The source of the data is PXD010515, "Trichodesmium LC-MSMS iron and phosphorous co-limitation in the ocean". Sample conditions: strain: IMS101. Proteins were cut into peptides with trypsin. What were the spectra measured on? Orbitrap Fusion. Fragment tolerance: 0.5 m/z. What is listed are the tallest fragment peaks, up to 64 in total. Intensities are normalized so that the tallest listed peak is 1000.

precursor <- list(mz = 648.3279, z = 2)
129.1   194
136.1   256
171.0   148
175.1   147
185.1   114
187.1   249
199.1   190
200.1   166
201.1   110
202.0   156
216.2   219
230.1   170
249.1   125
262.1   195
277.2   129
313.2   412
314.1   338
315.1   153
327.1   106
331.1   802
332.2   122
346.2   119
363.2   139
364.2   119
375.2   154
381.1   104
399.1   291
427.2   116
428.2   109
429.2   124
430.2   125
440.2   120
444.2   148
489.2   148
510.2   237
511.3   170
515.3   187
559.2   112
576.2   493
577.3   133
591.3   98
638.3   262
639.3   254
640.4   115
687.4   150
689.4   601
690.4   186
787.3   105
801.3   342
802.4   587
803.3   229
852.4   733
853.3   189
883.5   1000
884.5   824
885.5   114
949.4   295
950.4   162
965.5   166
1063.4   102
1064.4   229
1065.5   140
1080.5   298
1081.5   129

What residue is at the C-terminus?
Lysine, symbol K.

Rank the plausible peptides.
TNDLYLSNLDK
Assignment confidence: very strong
Other candidates: -

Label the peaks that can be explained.
y2 262.1; y3 375.2; y4 489.2; y5 576.2; y6 689.4; y7 852.4; y8 965.5; y9 1080.5; b2 216.2; b3 331.1; b4 444.2; y1-H2O 129.1; y5-NH3 559.2; b2-NH3 199.1; b3-H2O 313.2; imm(Y) 136.1; y5+i 577.3; y6+i 690.4; y7+i 853.3; y9+i 1081.5

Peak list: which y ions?
y2, y3, y4, y5, y6, y7, y8 and y9.